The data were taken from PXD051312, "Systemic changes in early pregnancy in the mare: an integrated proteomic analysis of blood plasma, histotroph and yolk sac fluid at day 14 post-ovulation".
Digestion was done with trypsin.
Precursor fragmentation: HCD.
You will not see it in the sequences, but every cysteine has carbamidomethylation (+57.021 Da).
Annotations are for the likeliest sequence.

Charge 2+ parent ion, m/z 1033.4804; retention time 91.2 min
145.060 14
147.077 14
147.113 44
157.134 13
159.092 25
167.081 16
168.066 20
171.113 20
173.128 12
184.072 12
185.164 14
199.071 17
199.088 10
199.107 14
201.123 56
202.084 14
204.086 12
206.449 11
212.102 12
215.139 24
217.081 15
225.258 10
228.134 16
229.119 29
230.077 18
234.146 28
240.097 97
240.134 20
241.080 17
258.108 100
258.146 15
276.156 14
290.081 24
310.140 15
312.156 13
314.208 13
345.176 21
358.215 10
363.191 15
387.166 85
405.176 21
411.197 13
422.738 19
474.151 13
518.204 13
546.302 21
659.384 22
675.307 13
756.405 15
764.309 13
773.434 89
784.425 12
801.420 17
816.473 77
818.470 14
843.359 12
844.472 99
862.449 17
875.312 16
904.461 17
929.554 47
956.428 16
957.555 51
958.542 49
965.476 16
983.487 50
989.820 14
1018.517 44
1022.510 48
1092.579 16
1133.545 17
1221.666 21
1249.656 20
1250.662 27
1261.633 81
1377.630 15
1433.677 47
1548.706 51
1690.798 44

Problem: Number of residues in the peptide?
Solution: 17 residues long.

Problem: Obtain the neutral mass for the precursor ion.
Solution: The value is 2064.946 Da, the product of (m/z − 1.00728) and 2.

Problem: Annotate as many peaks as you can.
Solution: 147.113: y1+ | 234.146: y2+ | 363.191: y3+ | 1018.517: y8+ | 1261.633: y10+ | 1433.677: y12+ | 1548.706: y13+ | 258.108: b2+ | 405.176: b3+ | 345.176: y3-H2O+ | 801.420: y6-NH3+ | 240.097: b2-H2O+ | 241.080: b2-NH3+ | 387.166: b3-H2O+ | 230.077: internal GDG | 159.092: imm(W)

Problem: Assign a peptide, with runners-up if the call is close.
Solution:
- EQFLDGDGWAERWIESK: 0.99

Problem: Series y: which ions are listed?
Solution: y1, y2, y3, y8, y10, y12 and y13.